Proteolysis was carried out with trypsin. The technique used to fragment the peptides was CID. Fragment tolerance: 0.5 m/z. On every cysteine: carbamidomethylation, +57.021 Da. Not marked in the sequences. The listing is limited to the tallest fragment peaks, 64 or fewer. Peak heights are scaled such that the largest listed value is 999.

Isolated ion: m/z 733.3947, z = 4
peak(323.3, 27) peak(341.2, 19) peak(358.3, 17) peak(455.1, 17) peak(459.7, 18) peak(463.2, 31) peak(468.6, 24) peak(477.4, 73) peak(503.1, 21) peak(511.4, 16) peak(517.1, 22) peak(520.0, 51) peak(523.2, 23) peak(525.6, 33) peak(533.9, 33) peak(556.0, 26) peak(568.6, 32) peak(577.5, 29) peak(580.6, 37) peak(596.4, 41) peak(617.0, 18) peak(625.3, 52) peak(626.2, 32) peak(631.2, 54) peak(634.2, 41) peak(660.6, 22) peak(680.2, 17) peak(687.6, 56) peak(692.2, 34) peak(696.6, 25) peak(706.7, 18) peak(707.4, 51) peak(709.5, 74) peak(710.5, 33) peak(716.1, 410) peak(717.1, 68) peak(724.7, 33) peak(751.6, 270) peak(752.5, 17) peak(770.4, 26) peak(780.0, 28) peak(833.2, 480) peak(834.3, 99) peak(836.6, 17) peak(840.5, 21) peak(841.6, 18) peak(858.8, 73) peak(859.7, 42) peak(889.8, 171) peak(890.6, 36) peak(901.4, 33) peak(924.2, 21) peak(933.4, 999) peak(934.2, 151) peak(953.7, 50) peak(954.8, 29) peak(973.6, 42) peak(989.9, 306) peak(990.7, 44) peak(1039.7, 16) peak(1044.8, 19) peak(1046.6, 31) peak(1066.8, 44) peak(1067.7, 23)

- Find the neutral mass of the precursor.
  Taking the proton mass 1.00728 off the m/z and then multiplying by 4 gives 2929.550 Da.

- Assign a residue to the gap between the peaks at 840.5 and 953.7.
  The gap is 113.2, which matches leucine or isoleucine (L/I), residue mass 113.1.

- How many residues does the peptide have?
  The peptide has 27 residues.

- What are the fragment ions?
  709.5 → b7-NH3
710.5 → b7-NH3 isotope
716.1 → y13 2+
751.6 → y14 2+
833.2 → y15 2+
840.5 → b8
889.8 → y16 2+
933.4 → y17 2+
953.7 → b9
954.8 → b9 isotope
989.9 → y18 2+
1066.8 → b10
1067.7 → b10 isotope

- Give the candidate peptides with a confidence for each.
  DNKPGITNLISIYAGLTDMPIKDIEAK
Estimated confidence: 0.99